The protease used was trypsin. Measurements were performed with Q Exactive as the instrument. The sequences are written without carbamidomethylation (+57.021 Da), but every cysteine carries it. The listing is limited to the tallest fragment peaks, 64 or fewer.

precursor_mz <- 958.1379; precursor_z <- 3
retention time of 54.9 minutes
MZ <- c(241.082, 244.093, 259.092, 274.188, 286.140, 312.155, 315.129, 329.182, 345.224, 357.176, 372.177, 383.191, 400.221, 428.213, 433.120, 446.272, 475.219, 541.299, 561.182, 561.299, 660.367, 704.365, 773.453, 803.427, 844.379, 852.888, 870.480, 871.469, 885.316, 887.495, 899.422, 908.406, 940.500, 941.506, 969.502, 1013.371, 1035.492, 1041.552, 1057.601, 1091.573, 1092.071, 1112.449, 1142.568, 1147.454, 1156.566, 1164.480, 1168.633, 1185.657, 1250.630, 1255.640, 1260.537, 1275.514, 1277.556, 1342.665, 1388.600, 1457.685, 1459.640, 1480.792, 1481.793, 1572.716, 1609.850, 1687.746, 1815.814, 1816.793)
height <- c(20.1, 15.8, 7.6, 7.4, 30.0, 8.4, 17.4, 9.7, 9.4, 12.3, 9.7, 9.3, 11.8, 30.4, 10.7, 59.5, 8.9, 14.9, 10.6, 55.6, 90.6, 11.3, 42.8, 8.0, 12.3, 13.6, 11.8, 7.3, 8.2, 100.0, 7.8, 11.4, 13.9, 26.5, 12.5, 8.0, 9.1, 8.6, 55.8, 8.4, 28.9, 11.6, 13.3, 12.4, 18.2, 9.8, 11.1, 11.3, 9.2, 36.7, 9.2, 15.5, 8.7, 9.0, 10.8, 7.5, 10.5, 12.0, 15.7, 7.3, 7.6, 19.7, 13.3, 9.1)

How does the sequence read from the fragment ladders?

The precursor, m/z 958.1379 with charge state 3+, has neutral mass 2871.392 Da.

y ladder from the C-terminus, baseline water + proton = 19.018:
y2 274.188: +255.170 = a mass that would fit R + V
y3 345.224: +71.036 = A
y4 446.272: +101.048 = T
y5 561.299: +115.027 = D
y6 660.367: +99.068 = V
y7 773.453: +113.086 = L/I
y8 887.495: +114.042 = N
y10 1057.601: +170.106 = a mass that would fit A + V, or G + L/I
y11 1185.657: +128.056 = Q
Difference between MH+ and the last y ion: 1686.74 = an unresolved gap

Reading from the N-terminal end, the b series starts at a proton (1.007):
b? 286.140: +285.133 = a mass that would fit E + R, or V + W
b? 357.176: +71.036 = A
b? 428.213: +71.037 = A
b? 541.299: +113.086 = L/I
b? 704.365: +163.066 = Y
b? 803.427: +99.062 = V
b? 940.500: +137.073 = H
b? 1156.566: +216.066 = a mass that would fit D + T, or E + S
b? 1255.640: +99.074 = V
b? 1342.665: +87.025 = S
b? 1457.685: +115.020 = D
b? 1572.716: +115.031 = D
b? 1687.746: +115.030 = D
b? 1815.814: +128.068 = Q

These steps get as far as <285.133>AALYVH<216.066>VSDDDQ<170.106>NLVDTA<255.170>, leaving the gaps open. L = Leu or Ile.

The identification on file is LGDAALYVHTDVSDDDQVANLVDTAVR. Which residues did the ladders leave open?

285.133: LGD, 285.132 by calculation
216.066: TD, 216.075 by calculation
170.106: VA, 170.106 by calculation
255.170: VR, 255.170 by calculation
Whole peptide: calculated 2871.389 Da, measured 2871.392.

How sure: confident
Peak annotations: 274.188 y2; 345.224 y3; 446.272 y4; 561.299 y5; 660.367 y6; 773.453 y7; 887.495 y8; 1057.601 y10; 1185.657 y11; 1035.492 y19²⁺; 286.140 b3; 357.176 b4; 428.213 b5; 541.299 b6; 704.365 b7; 803.427 b8; 940.500 b9; 1156.566 b11; 1255.640 b12; 1342.665 b13; 1457.685 b14; 1572.716 b15; 1687.746 b16; 844.379 b16²⁺; 1815.814 b17; 908.406 b17²⁺; 941.506 y9-NH3; 1168.633 y11-NH3; 329.182 a4; 400.221 a5; 244.093 internal-DQ; 315.129 internal-GDAA; 433.120 internal-SDDD